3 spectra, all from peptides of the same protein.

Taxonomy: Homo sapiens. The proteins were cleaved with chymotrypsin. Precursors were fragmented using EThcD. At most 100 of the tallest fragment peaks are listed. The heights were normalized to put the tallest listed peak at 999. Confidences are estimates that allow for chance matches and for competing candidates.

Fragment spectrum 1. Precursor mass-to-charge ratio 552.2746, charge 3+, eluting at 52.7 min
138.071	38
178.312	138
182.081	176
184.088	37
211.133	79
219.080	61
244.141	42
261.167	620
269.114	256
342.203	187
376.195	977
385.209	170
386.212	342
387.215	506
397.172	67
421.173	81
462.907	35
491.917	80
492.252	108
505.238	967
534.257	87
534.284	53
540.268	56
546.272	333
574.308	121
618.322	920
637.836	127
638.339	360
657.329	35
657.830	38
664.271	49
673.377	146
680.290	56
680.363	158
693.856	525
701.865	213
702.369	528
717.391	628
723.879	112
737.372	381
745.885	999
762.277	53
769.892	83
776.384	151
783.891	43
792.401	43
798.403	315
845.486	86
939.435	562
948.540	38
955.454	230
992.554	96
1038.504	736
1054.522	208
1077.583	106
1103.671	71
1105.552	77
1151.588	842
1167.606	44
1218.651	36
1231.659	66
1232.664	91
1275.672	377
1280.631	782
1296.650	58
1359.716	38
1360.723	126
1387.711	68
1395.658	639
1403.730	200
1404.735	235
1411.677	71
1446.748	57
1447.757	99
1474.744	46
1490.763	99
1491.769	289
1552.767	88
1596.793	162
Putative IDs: {"SRDELVKFEPGQSY": "99%"}
Identified fragments: c13^2+ = 745.885 | c3 = 376.195 | c4 = 505.238 | c5 = 618.322 | z10 = 1151.588 | z11 = 1280.631 | z9 = 1038.504 | z12 = 1395.658 | c6 = 717.391 | c2 = 261.167 | z8 = 939.435 | c12^2+ = 702.369 | b12^2+ = 693.856 | b13^2+ = 737.372 | c11 = 1275.672 | c11^2+ = 638.339 | parent-H2O^3+ = 546.272 | y2 = 269.114 | c12 iso1 = 1404.735 | y8 = 955.454 | y9 = 1054.522 | c12 = 1403.730 | internal ELV = 342.203 | y1 = 182.081 | z13^2+ = 776.384 | c13 = 1490.763 | c8 = 992.554 | z13+H = 1552.767 | c7 = 845.486 | y12 = 1411.677 | y3 = 397.172 | y11 = 1296.650 | y6 = 680.290 | z6 = 664.271 | y10 = 1167.606 | b2 = 244.141 | c10 = 1218.651

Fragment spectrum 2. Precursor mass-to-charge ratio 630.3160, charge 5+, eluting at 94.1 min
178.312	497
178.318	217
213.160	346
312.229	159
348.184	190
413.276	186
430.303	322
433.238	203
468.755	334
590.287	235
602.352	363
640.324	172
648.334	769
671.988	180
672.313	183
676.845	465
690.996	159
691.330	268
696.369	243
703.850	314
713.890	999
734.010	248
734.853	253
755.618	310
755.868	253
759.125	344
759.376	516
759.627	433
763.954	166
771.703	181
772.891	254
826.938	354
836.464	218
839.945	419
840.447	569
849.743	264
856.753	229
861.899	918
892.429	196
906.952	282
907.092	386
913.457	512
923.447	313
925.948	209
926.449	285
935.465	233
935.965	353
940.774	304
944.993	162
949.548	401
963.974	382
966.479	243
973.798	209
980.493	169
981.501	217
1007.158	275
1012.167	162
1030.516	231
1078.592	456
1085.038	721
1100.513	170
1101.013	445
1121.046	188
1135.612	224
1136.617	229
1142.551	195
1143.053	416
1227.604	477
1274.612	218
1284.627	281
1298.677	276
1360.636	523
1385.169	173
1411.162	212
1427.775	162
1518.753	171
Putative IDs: {"IVVTDGHPLEGYKEPC(cam)GGLEDAVNEAKHL": "99%"}
Identified fragments: c13^2+ = 713.890 | z16^2+ = 861.899 | y12^2+ = 648.334 | c20^2+ = 1085.038 | c23^2+ = 1227.604 | y13^2+ = 676.845 | c10 = 1078.592 | c21^2+ iso1 = 1143.053 | c9 = 949.548 | z25^3+ = 907.092 | c18^2+ = 963.974 | c6 = 602.352 | c15^2+ = 826.938 | c17^2+ iso1 = 935.965 | b2 = 213.160 | c4 = 430.303 | c26^3+ = 923.447 | z26^3+ = 940.774 | z17^2+ iso1 = 926.449 | c16^2+ = 906.952 | c24^2+ = 1284.627 | c12 = 1298.677 | z19^3+ iso1 = 691.330 | z23^3+ = 849.743 | z20^3+ = 734.010 | b13-H2O^2+ = 696.369 | c17^2+ = 935.465 | c24^3+ = 856.753 | c11 iso1 = 1136.617 | c11 = 1135.612 | c8 = 836.464 | z9+H = 981.501 | z17^2+ = 925.948 | z27^3+ = 973.798 | z8^2+ = 433.238 | c21^2+ = 1142.551 | z6^2+ = 348.184 | b4 = 413.276 | z21^3+ = 771.703 | z18^3+ = 671.988 | z12^2+ = 640.324 | z20^2+ = 1100.513 | z9 = 980.493 | y28^3+ = 1012.167 | b3 = 312.229 | z19^3+ = 690.996

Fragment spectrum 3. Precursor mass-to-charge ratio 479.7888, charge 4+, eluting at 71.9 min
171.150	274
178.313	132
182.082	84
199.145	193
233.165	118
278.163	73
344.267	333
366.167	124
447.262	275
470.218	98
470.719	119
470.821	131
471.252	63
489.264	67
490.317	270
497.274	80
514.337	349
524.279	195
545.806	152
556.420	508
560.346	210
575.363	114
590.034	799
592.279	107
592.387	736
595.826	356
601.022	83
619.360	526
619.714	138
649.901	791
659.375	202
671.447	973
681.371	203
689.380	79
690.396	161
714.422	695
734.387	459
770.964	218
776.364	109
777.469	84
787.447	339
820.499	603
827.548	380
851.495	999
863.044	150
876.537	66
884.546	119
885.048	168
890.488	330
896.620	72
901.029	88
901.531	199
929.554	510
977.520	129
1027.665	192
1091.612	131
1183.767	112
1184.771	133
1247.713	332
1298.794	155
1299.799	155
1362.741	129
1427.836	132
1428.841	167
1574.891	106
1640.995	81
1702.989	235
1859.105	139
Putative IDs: {"VVKVIDRLSRDELVKF": "99%"}
Identified fragments: z14^2+ = 851.495 | c6 = 671.447 | c15^3+ = 590.034 | c11^2+ = 649.901 | c10^2+ = 592.387 | c12^2+ = 714.422 | c14^2+ = 820.499 | z5 = 619.360 | c5 = 556.420 | z6 = 734.387 | c7 = 827.548 | c9^2+ = 514.337 | z13^2+ = 787.447 | c3 = 344.267 | z10+H = 1247.713 | z7 = 890.488 | a2 = 171.150 | z4 = 490.317 | z14+H = 1702.989 | c13^2+ = 770.964 | z11^2+ = 681.371 | b2 = 199.145 | c9 = 1027.665 | c15^2+ iso1 = 885.048 | c12 iso1 = 1428.841 | c11 iso1 = 1299.799 | c11 = 1298.794 | z9^2+ = 545.806 | c10 iso1 = 1184.771 | c12 = 1427.836 | z9+H = 1091.612 | c8^2+ = 470.821 | z11+H = 1362.741 | z8 = 977.520 | c15^2+ = 884.546 | b10-NH3^2+ = 575.363 | c10 = 1183.767 | z13+H = 1574.891 | z15^2+ = 901.029 | z15^3+ = 601.022 | y8^2+ = 497.274 | y11^2+ = 689.380 | z2 = 278.163 | z8^2+ = 489.264

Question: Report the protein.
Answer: Collagen alpha-1(VI) chain (COL6A1, P12109).

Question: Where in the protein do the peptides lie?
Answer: IVVTDGHPLEGYKEPCGGLEDAVNEAKHL (154-182), VVKVIDRLSRDELVKF (638-653), SRDELVKFEPGQSY (646-659).

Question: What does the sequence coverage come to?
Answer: Together they cover 51 out of 1028 residues (5%).